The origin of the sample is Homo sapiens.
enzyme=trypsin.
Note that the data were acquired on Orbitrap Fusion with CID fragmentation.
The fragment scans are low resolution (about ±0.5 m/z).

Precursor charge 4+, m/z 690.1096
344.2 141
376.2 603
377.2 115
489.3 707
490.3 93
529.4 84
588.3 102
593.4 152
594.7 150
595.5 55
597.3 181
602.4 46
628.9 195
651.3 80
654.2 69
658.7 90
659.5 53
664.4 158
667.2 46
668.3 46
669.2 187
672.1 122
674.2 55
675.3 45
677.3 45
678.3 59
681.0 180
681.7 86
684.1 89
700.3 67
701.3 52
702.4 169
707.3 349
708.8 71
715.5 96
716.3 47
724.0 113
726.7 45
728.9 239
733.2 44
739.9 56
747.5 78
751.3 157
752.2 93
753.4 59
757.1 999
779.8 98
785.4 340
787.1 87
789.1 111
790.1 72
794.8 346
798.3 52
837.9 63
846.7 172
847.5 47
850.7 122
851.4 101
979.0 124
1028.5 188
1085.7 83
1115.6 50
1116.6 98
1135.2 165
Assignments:
b1	344.2
y1	376.2
y1 iso1	377.2
y2	489.3
y2 iso1	490.3
y7++	529.4
y3	588.3
b10++	593.4
b4	597.3
b11++	628.9
b5	654.2
b12++	664.4
y4	702.4
b13++	728.9
b6-H2O or y11++	751.3
b14++	785.4
y12++	787.1
b17++	979.0
b18++	1028.5
b19++	1085.7
b20++	1135.2
Sequences that fit:
* (tmt)-NPGVGN(deam)GDDEAAELMQQVNVLK(tmt) - good
Modified residues: a TMT 6/10/11-plex tag on the N-terminus, deamidation on N6 and a TMT 6/10/11-plex tag on K22 | Calculated monoisotopic mass: 2756.4057 Da | Source protein: Microtubule-associated protein RP/EB family member 1 (MAPRE1, Q15691) | Position in protein: 183-204 | Taxon: Homo sapiens | Measured neutral mass: 2756.409 Da